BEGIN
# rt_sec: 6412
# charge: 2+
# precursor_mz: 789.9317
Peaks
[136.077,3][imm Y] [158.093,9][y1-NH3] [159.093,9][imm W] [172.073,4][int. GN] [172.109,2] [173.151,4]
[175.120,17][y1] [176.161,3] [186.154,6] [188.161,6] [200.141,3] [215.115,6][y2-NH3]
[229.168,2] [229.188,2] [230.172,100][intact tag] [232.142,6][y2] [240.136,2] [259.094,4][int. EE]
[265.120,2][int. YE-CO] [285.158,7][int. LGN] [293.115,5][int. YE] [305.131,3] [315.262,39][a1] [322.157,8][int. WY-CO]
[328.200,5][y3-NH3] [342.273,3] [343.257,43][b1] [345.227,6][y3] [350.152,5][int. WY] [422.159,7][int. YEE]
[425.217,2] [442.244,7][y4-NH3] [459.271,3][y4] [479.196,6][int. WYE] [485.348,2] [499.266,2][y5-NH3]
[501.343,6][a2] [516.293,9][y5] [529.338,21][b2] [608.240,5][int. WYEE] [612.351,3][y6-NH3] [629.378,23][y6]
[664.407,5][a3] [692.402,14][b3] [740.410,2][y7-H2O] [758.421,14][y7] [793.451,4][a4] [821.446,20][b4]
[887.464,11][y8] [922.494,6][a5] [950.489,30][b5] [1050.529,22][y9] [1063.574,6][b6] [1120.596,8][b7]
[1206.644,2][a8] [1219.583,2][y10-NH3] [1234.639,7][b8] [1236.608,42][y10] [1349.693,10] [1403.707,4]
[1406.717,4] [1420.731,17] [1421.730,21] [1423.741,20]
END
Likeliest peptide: [TMT6plex]-IWYEELGNLGR
Probability: 99%
PTMs: a TMT 6/10/11-plex tag on the N-terminus
Molecular formula: C70[13C]4H112N17[15N]O20
Monoisotopic mass: 1577.8405 Da
Mass error: +5.3 ppm
Matched intensity: 83%
Backbone bonds with an ion: 10 of 10
Protein match: Rubrerythrin (Dhaf_2235, B8FSQ7)
Residues: 273-283
Organism: Desulfitobacterium hafniense

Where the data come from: Sampled organism(s): Desulfitobacterium hafniense DCB-2. Conditions of this sample: strain: DCB-2; material: cells; extract: OFF-Gel peptide fraction; fraction: 02. Digestion: trypsin. MS2 spectra: HCD, acquired on Orbitrap Fusion Lumos.